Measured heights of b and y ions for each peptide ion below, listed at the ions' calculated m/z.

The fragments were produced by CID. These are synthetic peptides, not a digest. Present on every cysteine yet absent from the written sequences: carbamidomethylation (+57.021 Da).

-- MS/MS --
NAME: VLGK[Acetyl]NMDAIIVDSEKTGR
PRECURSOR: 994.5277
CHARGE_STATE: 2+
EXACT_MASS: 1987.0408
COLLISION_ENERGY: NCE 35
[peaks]
333.188:60 y3
440.287:80 b4
461.283:150 y4
549.305:10 b10^2+
554.330:50 b5
590.326:60 y5
594.833:30 y11^2+
652.346:30 y12^2+
656.352:10 b12^2+
677.358:909 y6
685.370:90 b6
699.869:30 b13^2+
717.867:20 y13^2+
764.390:30 b14^2+
774.888:180 y14^2+
792.385:739 y7
800.397:310 b7
828.437:30 b15^2+
859.941:90 y15^2+
871.434:180 b8
878.961:100 b16^2+
888.451:949 y16^2+
891.453:939 y8
907.472:10 b17^2+
944.993:220 y17^2+
984.518:300 b9
1004.537:949 y9
1097.602:190 b10
1117.621:559 y10
1188.658:999 y11
1196.671:120 b11
1303.685:539 y12
1311.698:150 b12
1398.730:20 b13
1434.726:270 y13
1527.772:30 b14
1548.769:400 y14
1655.867:20 b15
1756.915:30 b16
1775.896:50 y16
1813.936:40 b17

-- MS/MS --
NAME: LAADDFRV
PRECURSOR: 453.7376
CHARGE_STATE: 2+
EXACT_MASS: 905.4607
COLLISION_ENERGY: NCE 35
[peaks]
185.128:380 b2
256.166:70 b3
274.187:30 y2
326.158:10 y5^2+
361.677:50 y6^2+
371.193:60 b4
395.198:120 b7^2+
397.196:20 y7^2+
421.256:130 y3
486.219:90 b5
536.283:100 y4
633.288:10 b6
651.310:200 y5
722.347:999 y6
789.389:20 b7
793.384:110 y7

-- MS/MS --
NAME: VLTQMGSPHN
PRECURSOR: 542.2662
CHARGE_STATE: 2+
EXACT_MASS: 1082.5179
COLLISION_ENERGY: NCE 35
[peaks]
213.160:240 b2
256.117:50 y5^2+
270.120:200 y2
314.207:110 b3
321.637:30 y6^2+
367.172:450 y3
385.666:20 y7^2+
436.190:969 y8^2+
442.266:150 b4
454.204:470 y4
476.239:220 b9^2+
492.732:170 y9^2+
511.226:999 y5
573.307:430 b5
630.328:370 b6
642.266:480 y6
717.360:170 b7
770.325:190 y7
871.373:619 y8
951.472:30 b9